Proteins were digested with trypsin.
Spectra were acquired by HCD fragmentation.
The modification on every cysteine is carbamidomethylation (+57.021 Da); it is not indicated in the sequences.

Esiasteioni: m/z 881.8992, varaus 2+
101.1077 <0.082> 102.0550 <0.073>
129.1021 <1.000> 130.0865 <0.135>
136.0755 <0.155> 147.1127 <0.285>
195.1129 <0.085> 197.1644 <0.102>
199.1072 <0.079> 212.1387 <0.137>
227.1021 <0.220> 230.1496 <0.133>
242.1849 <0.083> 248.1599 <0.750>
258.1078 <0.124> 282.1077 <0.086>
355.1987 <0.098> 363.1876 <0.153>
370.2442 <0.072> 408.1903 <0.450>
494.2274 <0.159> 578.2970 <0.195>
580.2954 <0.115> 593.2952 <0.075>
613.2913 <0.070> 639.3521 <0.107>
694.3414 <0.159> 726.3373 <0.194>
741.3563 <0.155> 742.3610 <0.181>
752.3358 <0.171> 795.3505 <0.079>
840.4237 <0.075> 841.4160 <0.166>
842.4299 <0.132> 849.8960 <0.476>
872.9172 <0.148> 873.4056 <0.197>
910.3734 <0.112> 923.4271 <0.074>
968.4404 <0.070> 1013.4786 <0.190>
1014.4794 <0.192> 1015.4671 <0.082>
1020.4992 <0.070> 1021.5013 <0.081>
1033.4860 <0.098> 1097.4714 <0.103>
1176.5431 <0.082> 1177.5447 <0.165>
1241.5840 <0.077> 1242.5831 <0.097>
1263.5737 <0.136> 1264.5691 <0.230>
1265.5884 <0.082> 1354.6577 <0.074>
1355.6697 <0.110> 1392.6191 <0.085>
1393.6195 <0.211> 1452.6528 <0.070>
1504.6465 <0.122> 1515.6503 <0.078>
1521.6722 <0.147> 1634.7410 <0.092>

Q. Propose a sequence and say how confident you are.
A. (-17.03)-QAEPEKEDIM(+15.99)VMDTK
Confidence: very strong, 99%
Runners-up: n/a

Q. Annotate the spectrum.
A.
101.11 → immonium K
102.06 → immonium E
129.10 → y1-H2O
130.09 → y1-NH3
147.11 → y1
230.15 → y2-H2O
248.16 → y2
355.20 → internal PEK
363.19 → y3
494.23 → y4
593.30 → y5
613.29 → y10(2+)
694.34 → y12-CH4SO(2+)
726.34 → y12(2+)
795.35 → b7
849.90 → precursor-CH4SO(2+)
910.37 → b8
968.44 → y8
1033.49 → y9-CH4SO
1097.47 → y9
1515.65 → b13
1634.74 → y14-NH3
Likely also present: KIQESYGDVYGICTK [z=2] - b2 242.18, b3 370.24, y3 408.19, y5 578.30, y6 741.36, y7 840.42, b9 1020.50